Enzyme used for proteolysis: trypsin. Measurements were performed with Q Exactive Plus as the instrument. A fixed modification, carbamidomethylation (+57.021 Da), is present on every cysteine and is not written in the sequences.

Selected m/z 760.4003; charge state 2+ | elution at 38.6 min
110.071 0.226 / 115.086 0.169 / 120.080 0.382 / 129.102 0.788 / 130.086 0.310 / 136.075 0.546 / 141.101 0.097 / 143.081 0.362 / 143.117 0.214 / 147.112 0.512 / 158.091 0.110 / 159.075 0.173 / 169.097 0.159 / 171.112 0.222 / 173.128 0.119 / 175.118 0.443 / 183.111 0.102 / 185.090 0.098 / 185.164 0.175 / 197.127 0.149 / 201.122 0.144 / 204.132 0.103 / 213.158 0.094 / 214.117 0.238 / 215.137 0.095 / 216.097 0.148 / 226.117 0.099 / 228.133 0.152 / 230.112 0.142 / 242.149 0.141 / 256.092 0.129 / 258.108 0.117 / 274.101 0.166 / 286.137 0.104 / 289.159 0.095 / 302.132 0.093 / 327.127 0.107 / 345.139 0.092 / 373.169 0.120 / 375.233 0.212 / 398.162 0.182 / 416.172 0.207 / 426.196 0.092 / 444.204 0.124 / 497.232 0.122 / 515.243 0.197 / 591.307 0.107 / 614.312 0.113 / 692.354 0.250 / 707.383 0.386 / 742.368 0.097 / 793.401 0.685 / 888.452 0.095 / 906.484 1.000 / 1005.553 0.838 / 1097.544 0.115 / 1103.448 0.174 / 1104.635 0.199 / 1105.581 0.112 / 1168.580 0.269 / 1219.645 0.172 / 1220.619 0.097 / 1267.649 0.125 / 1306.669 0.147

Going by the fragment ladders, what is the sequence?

The precursor has m/z 760.4003 and charge 2+, which gives a neutral mass of 1518.786 Da.

y ladder, starting at 19.018 for water plus a proton, read from the C-terminus:
y1 175.118: +156.100 = R
y3 375.233: +200.115 = a gap that may be L/I + S, or T + V (this step gives no order)
y5 591.307: +216.074 = a gap that may be D + T, or E + S (this step gives no order)
y6 692.354: +101.047 = T
y7 793.401: +101.047 = T
y8 906.484: +113.083 = L/I
y9 1005.553: +99.069 = V
y11 1219.645: +214.092 = a gap that may be D + V (this step gives no order)
y12 1306.669: +87.024 = S
Taking the last y ion from MH+ leaves 213.12 = a gap that may be G + R, or N + V (this step gives no order)

The b ladder begins at 1.007 (a proton) and is read from the N-terminus:
b2 143.081: +142.074 = a gap consistent with A + A
b3 214.117: +71.036 = A
b5 416.172: +202.055 = a gap that may be D + S (this step gives no order)
b6 515.243: +99.071 = V
b7 614.312: +99.069 = V

Between the cleavages of b 416.172 and y 1219.645, by the precursor mass: 115.02 = D

Combined: [142.074 Da]ASDVVLTT[216.074 Da][200.115 Da]R. These steps give only the mass of each gap. Leu and Ile weigh the same, so both are written L.

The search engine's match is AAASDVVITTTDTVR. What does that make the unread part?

The gap of 142.074 is AA, calculated 142.074.
The gap of 216.074 is TD, calculated 216.075.
The gap of 200.115 is TV, calculated 200.116.
The peptide's calculated mass is 1518.789 Da.

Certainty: 0.99
Assignments: 115.086 (a2), 143.081 (b2), 158.091 (y1-NH3), 159.075 (int AS), 173.128 (int TV-CO), 175.118 (y1), 183.111 (int TV-H2O), 185.164 (int VI-CO), 197.127 (int IT-H2O), 201.122 (int TV), 213.158 (int VI), 214.117 (b3), 215.137 (int IT), 230.112 (int AAS), 256.092 (int ASD-H2O), 274.101 (int ASD), 302.132 (int SDV), 345.139 (int AASD), 373.169 (int ASDV), 375.233 (y3), 398.162 (b5-H2O), 416.172 (b5), 497.232 (b6-H2O), 515.243 (b6), 591.307 (y5), 614.312 (b7), 692.354 (y6), 793.401 (y7), 906.484 (y8), 1005.553 (y9), 1219.645 (y11), 1306.669 (y12)